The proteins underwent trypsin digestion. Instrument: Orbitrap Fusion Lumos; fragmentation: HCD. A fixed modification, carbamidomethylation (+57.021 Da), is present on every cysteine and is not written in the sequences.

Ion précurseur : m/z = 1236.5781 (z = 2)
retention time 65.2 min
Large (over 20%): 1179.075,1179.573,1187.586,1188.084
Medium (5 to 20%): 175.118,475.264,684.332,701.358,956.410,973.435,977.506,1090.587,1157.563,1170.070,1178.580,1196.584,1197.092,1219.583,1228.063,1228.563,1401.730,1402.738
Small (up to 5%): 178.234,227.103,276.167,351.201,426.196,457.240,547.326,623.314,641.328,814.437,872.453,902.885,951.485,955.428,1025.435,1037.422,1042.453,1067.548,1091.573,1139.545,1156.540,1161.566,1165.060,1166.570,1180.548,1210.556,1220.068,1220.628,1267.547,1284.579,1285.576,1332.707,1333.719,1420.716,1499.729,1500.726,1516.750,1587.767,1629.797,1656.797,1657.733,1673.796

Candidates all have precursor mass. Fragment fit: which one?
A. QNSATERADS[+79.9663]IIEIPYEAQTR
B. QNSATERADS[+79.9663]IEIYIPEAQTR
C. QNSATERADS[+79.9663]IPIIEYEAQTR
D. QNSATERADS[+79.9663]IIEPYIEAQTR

B

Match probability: 99%
Assigned peaks: 175.118: y1 | 276.167: y2 | 426.196: internal-PEAQ | 475.264: y4 | 684.332: y6-NH3 | 701.358: y6 | 814.437: y7 | 872.453: y15-H3PO4++ | 955.428: b9-H2O | 956.410: b9-NH3 | 973.435: b9 | 977.506: y8 | 1042.453: b10-H3PO4 | 1090.587: y9 | 1187.586: precursor-H3PO4++ | 1188.084: precursor-H3PO4++ isotope | 1228.063: precursor-NH3++ | 1228.563: precursor-NH3++ isotope | 1284.579: b12-H3PO4 | 1285.576: b12-H3PO4 isotope | 1332.707: y11 | 1333.719: y11 isotope | 1401.730: y12-H3PO4 | 1402.738: y12-H3PO4 isotope | 1499.729: y12 | 1500.726: y12 isotope | 1516.750: y13-H3PO4 | 1673.796: b15-H3PO4